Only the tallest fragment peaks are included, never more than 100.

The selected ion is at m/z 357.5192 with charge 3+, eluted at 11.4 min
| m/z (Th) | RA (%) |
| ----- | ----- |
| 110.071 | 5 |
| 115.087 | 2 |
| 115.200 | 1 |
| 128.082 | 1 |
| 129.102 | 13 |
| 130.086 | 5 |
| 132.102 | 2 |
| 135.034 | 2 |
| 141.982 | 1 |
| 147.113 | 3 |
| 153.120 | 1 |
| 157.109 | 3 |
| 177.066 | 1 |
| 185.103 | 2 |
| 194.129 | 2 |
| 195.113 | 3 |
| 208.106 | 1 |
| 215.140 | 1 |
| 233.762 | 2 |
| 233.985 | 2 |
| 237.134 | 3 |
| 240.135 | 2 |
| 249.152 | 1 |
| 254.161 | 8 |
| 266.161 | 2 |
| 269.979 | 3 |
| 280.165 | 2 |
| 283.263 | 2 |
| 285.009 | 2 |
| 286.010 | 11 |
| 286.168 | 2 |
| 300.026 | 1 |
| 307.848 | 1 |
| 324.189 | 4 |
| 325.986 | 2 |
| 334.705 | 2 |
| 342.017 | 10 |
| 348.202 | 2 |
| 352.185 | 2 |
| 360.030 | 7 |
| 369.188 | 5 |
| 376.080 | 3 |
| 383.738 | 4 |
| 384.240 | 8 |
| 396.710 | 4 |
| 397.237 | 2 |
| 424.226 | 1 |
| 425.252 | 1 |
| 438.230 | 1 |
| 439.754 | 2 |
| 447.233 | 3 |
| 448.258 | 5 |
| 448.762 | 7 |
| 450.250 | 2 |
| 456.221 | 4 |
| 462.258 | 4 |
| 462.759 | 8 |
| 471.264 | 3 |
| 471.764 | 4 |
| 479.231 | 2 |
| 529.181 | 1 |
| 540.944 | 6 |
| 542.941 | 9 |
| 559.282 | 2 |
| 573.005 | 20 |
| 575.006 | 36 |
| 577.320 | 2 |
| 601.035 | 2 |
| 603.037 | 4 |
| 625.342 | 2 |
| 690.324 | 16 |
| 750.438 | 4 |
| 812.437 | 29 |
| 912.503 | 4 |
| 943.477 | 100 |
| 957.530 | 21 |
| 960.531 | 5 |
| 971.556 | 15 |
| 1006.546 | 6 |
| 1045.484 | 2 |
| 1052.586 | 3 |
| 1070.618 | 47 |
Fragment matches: 254.161 b2+, 110.071 imm(H), 369.188 b3+, 456.221 b4+, 396.710 b7++, 237.134 b2-NH3+, 132.102 y1+, 215.140 y2-CH4SO+
Top hit: RPDSAHKM(ox)L - 90%
PTMs: oxidation on M8 | Calculated monoisotopic mass: 1069.5339 Da | Intensity explained: 6% | Bonds covered: 5 of 8 | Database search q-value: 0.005 | Species: Homo sapiens | Observed mass: 1069.536 Da | Residues whose order the peaks leave open: R1-P2, A5-K7

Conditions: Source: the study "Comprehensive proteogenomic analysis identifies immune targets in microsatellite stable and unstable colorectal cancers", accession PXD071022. The sample under study is from Homo sapiens. Experimental condition: material: primary tumor tissue (colon); clinical group: colorectal adenocarcinoma; extract: HLA class I peptides (W6/32 immunoprecipitation). The peptides were analyzed without enzymatic digestion. Which instrument? Orbitrap Ascend.